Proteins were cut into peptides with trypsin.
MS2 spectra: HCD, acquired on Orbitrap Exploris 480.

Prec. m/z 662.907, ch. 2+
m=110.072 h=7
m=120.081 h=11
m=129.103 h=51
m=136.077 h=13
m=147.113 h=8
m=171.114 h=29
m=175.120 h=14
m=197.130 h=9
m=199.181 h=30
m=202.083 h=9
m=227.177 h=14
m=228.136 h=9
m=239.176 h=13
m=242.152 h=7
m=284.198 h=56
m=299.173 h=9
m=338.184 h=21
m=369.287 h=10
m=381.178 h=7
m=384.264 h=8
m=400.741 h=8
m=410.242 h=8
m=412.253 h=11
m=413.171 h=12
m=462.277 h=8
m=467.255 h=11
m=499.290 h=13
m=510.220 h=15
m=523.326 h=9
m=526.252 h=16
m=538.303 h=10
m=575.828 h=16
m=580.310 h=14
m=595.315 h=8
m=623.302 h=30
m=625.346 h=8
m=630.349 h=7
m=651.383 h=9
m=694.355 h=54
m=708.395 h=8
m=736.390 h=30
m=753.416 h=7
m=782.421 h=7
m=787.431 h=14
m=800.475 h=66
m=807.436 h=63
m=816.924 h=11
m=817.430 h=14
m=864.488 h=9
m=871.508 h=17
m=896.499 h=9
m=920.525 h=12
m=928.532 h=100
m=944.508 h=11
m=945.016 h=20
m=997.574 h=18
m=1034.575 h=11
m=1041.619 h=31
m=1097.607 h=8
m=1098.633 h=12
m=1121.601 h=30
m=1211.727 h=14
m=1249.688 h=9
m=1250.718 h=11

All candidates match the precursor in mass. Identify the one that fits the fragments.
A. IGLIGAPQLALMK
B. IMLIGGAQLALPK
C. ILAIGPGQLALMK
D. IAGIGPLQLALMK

A, sequence IGLIGAPQLALMK.

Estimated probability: 0.99
Annotation:
- y1-18, 129.103
- y1, 147.113
- b2, 171.114
- IGA internal, 242.152
- b3, 284.198
- y7^2+, 400.741
- APQL internal, 410.242
- y4, 462.277
- PQLAL internal, 523.326
- y7, 800.475
- y8, 871.508
- y9, 928.532
- y10, 1041.619
- y12, 1211.727